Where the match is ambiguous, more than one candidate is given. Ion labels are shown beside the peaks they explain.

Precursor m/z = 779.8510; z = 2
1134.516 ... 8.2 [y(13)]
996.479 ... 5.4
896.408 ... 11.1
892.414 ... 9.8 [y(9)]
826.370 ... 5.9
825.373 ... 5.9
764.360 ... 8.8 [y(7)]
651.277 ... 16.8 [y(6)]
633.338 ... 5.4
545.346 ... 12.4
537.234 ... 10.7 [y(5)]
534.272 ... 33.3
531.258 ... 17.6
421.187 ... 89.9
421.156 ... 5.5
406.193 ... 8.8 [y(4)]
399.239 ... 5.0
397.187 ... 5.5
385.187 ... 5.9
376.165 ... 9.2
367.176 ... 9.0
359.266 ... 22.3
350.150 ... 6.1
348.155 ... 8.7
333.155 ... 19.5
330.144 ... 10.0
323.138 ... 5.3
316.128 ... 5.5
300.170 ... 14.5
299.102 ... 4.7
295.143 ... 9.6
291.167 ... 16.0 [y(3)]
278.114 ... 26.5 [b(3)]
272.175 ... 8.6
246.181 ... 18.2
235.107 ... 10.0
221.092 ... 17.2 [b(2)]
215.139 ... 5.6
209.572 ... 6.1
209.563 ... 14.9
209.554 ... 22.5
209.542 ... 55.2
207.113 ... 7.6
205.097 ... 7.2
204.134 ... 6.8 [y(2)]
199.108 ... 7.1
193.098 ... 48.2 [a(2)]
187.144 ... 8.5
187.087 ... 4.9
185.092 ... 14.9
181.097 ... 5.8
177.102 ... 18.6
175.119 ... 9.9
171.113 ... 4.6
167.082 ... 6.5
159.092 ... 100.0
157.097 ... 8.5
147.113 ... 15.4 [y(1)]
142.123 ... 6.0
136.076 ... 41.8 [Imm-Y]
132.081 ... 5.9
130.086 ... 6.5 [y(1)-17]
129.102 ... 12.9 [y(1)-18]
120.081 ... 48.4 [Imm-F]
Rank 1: GYGFGGGAGALNMDSGK
Estimated confidence: 0.99
Molecular formula: C66H99N19O23S | Monoisotopic mass: 1557.6882 Da | Explained intensity: 30% | Cleavages seen: 11 of 16 | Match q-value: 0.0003 | Species: Macrostomum lignano

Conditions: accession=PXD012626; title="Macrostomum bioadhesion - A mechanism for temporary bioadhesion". The sample was obtained from Macrostomum lignano. Proteolytic enzyme: trypsin. Setup: Q Exactive, HCD.